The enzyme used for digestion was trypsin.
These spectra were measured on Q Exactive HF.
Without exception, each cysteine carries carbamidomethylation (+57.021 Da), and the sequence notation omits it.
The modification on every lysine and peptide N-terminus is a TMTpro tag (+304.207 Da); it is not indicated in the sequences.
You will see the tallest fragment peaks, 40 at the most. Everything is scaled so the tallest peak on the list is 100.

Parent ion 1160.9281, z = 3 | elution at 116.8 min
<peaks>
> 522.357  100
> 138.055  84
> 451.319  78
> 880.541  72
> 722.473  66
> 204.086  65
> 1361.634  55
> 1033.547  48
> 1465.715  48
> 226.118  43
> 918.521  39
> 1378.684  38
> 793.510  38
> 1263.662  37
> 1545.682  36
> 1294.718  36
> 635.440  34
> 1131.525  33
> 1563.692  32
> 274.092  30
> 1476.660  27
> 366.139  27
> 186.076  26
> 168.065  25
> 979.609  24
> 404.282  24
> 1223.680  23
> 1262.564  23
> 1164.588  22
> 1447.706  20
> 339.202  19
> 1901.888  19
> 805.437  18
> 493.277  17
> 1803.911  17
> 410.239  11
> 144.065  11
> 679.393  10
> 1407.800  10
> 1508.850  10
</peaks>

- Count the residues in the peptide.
  Residues: 28.

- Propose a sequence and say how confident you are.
  VSSTGS[Phospho]IDMVDSPQLATLADEVSASLAK (prob. 0.85); alternatively VSS[Phospho]TGSIDMVDSPQLATLADEVSASLAK (prob. 0.05)
Too few site-determining ions to place the modification firmly.

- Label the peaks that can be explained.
  226.118 -> int PQ, 339.202 -> int PQL, 404.282 -> b1, 410.239 -> int PQLA, 451.319 -> y1, 522.357 -> y2, 635.440 -> y3, 679.393 -> b4, 722.473 -> y4, 793.510 -> y5, 805.437 -> b6-H3PO4, 880.541 -> y6, 918.521 -> b7-H3PO4, 979.609 -> y7, 1033.547 -> b8-H3PO4, 1131.525 -> b8, 1164.588 -> b9-H3PO4, 1223.680 -> y9, 1262.564 -> b9, 1263.662 -> b10-H3PO4, 1294.718 -> y10, 1361.634 -> b10, 1378.684 -> b11-H3PO4, 1407.800 -> y11, 1465.715 -> b12-H3PO4, 1476.660 -> b11, 1508.850 -> y12, 1545.682 -> b12-H2O, 1563.692 -> b12, 1803.911 -> b15-H3PO4, 1901.888 -> b15

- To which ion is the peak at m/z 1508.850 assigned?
  The peak at m/z 1508.850 is assigned to y12, which represents the last 12 residues (TLADEVSASLAK), charge 1+.